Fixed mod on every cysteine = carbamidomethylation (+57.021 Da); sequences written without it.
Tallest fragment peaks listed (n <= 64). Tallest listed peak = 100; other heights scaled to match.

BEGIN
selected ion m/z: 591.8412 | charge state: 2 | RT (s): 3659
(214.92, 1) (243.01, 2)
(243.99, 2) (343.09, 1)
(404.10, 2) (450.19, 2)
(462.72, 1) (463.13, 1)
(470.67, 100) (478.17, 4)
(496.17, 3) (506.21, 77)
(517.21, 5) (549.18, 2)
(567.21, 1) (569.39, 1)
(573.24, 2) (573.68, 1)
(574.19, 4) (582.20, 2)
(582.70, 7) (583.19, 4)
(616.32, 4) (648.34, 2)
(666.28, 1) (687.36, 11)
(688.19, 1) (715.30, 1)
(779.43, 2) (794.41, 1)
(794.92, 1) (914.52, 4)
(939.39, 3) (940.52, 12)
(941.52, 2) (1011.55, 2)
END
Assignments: 470.67 (y10 2+), 940.52 (y10), 687.36 (y7), 582.70 (p-H2O 2+), 517.21 (y5), 478.17 (b5-H2O), 616.32 (y6), 496.17 (b5), 404.10 (y4), 549.18 (b6-H2O), 941.52 (y10 13C), 648.34 (b7-H2O), 779.43 (b8), 688.19 (y7 13C), 567.21 (b6), 666.28 (b7)
Proposed sequence: ELPGVAVLN(+0.98)AAK [80%]
Measured neutral mass: 1181.668 Da

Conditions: This one is from Rhizobium cf. leguminosarum. Experimental condition: material: whole cell lysate; treatment: sulfoquinovose. enzyme=trypsin. Instrument: LTQ Orbitrap Elite (fragmentation by CID). Fragments were measured at unit resolution, so match them within 0.5 m/z.